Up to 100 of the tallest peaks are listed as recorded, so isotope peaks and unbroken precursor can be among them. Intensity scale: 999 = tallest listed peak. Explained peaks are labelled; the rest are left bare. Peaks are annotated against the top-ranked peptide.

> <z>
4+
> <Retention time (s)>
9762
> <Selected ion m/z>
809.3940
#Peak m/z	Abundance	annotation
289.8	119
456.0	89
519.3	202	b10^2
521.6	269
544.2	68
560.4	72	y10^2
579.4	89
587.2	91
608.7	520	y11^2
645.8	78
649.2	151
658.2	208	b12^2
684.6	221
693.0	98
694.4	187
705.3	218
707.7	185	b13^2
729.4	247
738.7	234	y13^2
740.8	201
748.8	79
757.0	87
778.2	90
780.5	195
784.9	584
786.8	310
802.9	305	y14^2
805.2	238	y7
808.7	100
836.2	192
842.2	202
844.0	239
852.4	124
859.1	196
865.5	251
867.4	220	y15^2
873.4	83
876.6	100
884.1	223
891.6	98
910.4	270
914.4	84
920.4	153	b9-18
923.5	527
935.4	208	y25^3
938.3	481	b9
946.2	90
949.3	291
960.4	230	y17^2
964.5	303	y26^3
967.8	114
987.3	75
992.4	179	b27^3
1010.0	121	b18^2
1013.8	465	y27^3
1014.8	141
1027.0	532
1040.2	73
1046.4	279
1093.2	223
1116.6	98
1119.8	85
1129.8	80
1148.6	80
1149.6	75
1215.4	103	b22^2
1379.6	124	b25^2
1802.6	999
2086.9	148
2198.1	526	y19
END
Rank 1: VPFSVISAHVFMVSQEMEPADKVEVSMIK
ID confidence: 0.99
PTMs: none | Molecular formula: C145H232N34O43S3 | Protein match: Conserved uncharacterized protein (TOL2_C02170, K0NHA8) | Residues: 47-75 | Protein's organism: Desulfobacula toluolica | Neutral mass: 3233.547 Da | Order taken from the database: V1-P2, V5-H9, F11-M12, M17-E18, A20-K22, V23-V25, S26-M27, I28-K29

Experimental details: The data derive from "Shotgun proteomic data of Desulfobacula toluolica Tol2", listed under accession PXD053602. Origin (species): Desulfobacula toluolica Tol2. The study compares proteomes of the sulfate-reducing bacterium Desulfobacula toluolica Tol2 grown on different organic substrates, as part of a comparative proteogenomic analysis of six Desulfobacteraceae members. Soluble proteins were analysed by gel-free shotgun proteomics for each substrate condition. Protease: trypsin. Instrument: Bruker Daltonics amaZon series. Expect fragment mass errors of up to 0.5 m/z.